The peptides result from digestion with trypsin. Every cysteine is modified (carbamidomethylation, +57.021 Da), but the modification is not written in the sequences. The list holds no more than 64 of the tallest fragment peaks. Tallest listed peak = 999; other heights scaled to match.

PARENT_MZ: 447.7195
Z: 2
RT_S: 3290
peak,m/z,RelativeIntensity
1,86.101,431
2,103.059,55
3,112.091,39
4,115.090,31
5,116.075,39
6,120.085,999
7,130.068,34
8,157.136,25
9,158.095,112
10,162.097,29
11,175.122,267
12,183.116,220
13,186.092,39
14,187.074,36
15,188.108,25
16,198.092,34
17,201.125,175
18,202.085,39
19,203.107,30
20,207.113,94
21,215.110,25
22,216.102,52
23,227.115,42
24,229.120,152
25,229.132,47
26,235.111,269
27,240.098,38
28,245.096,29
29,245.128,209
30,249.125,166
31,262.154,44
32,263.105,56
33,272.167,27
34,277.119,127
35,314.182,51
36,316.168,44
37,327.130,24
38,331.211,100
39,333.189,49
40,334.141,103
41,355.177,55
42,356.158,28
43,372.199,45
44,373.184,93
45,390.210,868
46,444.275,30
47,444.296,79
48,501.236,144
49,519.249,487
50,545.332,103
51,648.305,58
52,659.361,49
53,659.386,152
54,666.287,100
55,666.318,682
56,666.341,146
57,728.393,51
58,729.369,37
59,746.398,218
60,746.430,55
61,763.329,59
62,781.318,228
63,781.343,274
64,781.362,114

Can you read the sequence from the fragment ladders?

The precursor at m/z 447.7195 with charge 2+ has a neutral mass of 893.424 Da.

From a start of water plus a proton (19.018), the y ions read from the C-terminal end:
y1 175.122: +156.104 = R
y2 262.154: +87.032 = S
y3 333.189: +71.035 = A
y4 390.210: +57.021 = G
y5 519.249: +129.039 = E
y6 666.318: +147.069 = F
y7 781.343: +115.025 = D
Subtracting the last y ion from MH+: 113.09 = L/I

Assigned peptide LDFEGASR, theoretical mass 893.424 Da. Telling L from I takes more than these masses.

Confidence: 99%
Peak annotations: 158.095 (y(1)-NH3) | 175.122 (y(1)) | 201.125 (a(2)) | 229.120 (b(2)) | 245.128 (y(2)-NH3) | 249.125 (int(FE-CO)) | 262.154 (y(2)) | 263.105 (int(DF)) | 277.119 (int(FE)) | 316.168 (y(3)-NH3) | 333.189 (y(3)) | 334.141 (int(FEG)) | 372.199 (y(4)-H2O) | 373.184 (y(4)-NH3) | 390.210 (y(4)) | 501.236 (y(5)-H2O) | 519.249 (y(5)) | 648.305 (y(6)-H2O) | 666.318 (y(6)) | 763.329 (y(7)-H2O) | 781.343 (y(7))